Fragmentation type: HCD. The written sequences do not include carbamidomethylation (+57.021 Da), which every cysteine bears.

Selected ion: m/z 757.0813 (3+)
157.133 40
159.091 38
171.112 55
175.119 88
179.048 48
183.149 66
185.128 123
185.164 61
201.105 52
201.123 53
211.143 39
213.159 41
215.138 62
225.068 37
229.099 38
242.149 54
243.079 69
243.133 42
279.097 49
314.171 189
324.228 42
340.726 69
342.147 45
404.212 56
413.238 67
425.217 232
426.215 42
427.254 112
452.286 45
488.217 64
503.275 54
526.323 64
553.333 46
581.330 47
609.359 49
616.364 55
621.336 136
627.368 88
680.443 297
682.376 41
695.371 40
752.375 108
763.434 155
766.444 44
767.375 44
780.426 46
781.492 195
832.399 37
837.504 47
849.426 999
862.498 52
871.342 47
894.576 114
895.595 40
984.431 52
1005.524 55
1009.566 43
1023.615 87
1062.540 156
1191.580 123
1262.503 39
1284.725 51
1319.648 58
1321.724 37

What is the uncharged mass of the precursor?
Neutral mass = 3 × (m/z − 1.00728) = 2268.222 Da.

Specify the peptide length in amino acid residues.
Length: 21 residues.

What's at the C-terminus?
R (arginine).

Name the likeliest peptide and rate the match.
LAELVTPILQEGGVPMGELFR, probability 99%

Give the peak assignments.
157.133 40 a2
159.091 38 none
171.112 55 none
175.119 88 y1
179.048 48 none
183.149 66 internal PI-CO
185.128 123 b2
185.164 61 internal LV-CO
201.105 52 internal PM-CO
201.123 53 internal VT
211.143 39 internal PI
213.159 41 internal LV
215.138 62 internal EL-CO
225.068 37 none
229.099 38 internal PM
242.149 54 internal LQ
243.079 69 none
243.133 42 internal EL
279.097 49 none
314.171 189 b3
324.228 42 internal PIL
340.726 69 none
342.147 45 none
404.212 56 none
413.238 67 internal AELV
425.217 232 y7++
426.215 42 none
427.254 112 b4
452.286 45 internal PILQ
488.217 64 none
503.275 54 none
526.323 64 b5
553.333 46 none
581.330 47 internal PILQE
609.359 49 b6-H2O
616.364 55 none
621.336 136 y5
627.368 88 b6
680.443 297 none
682.376 41 none
695.371 40 none
752.375 108 y6
763.434 155 none
766.444 44 none
767.375 44 none
780.426 46 none
781.492 195 none
832.399 37 y7-NH3
837.504 47 b8
849.426 999 y7
862.498 52 none
871.342 47 none
894.576 114 none
895.595 40 none
984.431 52 none
1005.524 55 y9
1009.566 43 none
1023.615 87 none
1062.540 156 y10
1191.580 123 y11
1262.503 39 none
1284.725 51 none
1319.648 58 y12
1321.724 37 b13

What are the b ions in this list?
b2, b3, b4, b5, b6, b8 and b13.

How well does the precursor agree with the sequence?
The mass error is +1.4 ppm, as the calculated m/z is 757.0802.